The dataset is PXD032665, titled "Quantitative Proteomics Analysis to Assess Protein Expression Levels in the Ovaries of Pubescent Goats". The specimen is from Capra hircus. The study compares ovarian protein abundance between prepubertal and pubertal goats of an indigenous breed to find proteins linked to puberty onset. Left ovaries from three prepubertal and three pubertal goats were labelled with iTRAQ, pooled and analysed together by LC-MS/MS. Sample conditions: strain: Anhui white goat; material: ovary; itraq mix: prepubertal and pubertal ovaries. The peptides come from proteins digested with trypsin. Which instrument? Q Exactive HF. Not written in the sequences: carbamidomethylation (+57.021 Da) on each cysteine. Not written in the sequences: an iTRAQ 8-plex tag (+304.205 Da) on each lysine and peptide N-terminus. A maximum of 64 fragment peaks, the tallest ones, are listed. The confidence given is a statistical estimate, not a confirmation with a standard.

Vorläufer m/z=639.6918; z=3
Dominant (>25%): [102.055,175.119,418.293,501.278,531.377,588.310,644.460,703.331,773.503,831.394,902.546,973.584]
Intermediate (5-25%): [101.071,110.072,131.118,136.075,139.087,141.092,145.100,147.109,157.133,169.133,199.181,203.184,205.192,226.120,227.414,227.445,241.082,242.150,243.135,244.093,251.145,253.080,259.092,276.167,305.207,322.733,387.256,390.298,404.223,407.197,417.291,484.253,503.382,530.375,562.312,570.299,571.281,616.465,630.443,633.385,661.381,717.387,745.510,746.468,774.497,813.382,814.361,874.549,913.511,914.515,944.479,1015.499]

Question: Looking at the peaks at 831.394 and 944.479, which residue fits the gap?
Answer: Gap: 113.085 | Match: leucine or isoleucine (L/I) | Residue mass: 113.084

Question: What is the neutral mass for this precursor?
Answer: 1916.054 Da = 3 × (m/z − 1.00728).

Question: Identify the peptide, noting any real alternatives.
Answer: LLLEEALQDSPQTR
Confidence: 0.99

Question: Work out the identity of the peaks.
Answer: immonium Q = 101.07, immonium E = 102.06, y1 = 175.12, internal PQ = 226.12, internal EE-H2O = 241.08, internal LQ = 242.15, internal LE = 243.14, internal QD = 244.09, y4^2+ = 251.15, internal EE = 259.09, y2 = 276.17, a1 = 390.30, y3 = 404.22, y7-H2O^2+ = 407.20, b1 = 418.29, y4-NH3 = 484.25, y4 = 501.28, a2 = 503.38, b2 = 531.38, y5-H2O = 570.30, y5-NH3 = 571.28, y5 = 588.31, a3 = 616.47, b3 = 644.46, y6 = 703.33, a4 = 745.51, b4 = 773.50, y7-H2O = 813.38, y7-NH3 = 814.36, y7 = 831.39, a5 = 874.55, b5 = 902.55, y8 = 944.48, b6 = 973.58, y9 = 1015.50

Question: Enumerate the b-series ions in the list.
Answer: b1, b2, b3, b4, b5 and b6.

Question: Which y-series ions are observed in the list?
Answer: y1, y2, y3, y4, y5, y6, y7, y8 and y9.

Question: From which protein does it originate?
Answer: DCC-interacting protein 13-beta (APPL2, A0A452E4C0), residues 7 to 20.

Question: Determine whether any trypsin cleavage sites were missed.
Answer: No site was missed.